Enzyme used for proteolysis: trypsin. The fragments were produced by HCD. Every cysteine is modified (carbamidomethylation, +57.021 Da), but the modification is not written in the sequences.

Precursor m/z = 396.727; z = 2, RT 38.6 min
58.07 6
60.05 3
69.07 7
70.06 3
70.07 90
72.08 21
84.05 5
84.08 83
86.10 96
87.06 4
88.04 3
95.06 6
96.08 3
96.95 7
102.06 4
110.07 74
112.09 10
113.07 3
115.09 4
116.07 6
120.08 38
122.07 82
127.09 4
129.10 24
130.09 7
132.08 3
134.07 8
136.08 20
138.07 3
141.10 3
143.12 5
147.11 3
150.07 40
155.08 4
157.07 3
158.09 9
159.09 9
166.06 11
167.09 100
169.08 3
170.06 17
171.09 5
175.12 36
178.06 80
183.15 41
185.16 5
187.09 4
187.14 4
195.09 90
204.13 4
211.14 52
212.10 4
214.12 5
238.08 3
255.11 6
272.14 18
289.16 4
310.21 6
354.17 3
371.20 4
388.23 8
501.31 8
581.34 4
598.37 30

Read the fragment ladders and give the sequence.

The precursor sits at m/z 396.727 with charge 2+, so the neutral mass is 791.439 Da.

Starting from water plus a proton (19.018), the y series reads from the C-terminus:
y1 175.12: +156.10 = R
y2 289.16: +114.04 = N
y3 388.23: +99.07 = V
y4 501.31: +113.08 = L/I
y5 598.37: +97.06 = P
What is left from the last y ion to MH+: 194.08 = a gap that fits G + H (order open)

That gives (194.08 Da)PLVNR; these steps do not settle the rest. Leu and Ile weigh the same, so both are written L.

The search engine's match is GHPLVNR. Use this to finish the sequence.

194.08 Da is GH, whose residues add up to 194.080.
Calculated mass 791.440 Da; observed 791.439 Da.

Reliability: secure, 99%
Peak annotations: 175.12: y1, 289.16: y2, 388.23: y3, 501.31: y4, 598.37: y5, 195.09: b2, 158.09: y1-17, 272.14: y2-17, 371.20: y3-17, 581.34: y5-17, 167.09: a2, 183.15: int. PL-28, 211.14: int. PL, 214.12: int. VN, 310.21: int. PLV, 70.07: Imm-P, 72.08: Imm-V, 86.10: Imm-L/I, 87.06: Imm-N, 110.07: Imm-H, 112.09: Imm-R-17